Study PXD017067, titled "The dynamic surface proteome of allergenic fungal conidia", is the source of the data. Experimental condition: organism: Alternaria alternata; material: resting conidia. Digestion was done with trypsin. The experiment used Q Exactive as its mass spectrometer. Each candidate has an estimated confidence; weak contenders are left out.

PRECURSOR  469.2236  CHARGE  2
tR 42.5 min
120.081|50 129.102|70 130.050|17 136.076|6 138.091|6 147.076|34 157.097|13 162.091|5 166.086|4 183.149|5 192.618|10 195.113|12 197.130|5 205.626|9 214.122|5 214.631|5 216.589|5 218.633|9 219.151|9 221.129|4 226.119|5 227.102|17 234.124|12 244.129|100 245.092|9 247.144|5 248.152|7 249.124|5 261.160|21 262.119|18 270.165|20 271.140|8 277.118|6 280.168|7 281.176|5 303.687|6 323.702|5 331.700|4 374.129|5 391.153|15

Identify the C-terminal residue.
That is glutamine (Q).

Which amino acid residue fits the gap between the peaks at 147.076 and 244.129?
The gap amounts to 97.053; the matching residue is proline (P) at residue mass 97.053.

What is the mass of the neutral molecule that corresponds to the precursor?
936.433 Da, from (m/z − 1.00728) × 2.

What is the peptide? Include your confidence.
GVNFEFPQ 0.95

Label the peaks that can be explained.
- immonium F, 120.08
- a2, 129.10
- y1-NH3, 130.05
- y1, 147.08
- b2, 157.10
- y2-H2O, 226.12
- y2-NH3, 227.10
- internal NF-CO, 234.12
- y2, 244.13
- internal FE-CO, 249.12
- internal NF, 262.12
- b3, 271.14
- internal FE, 277.12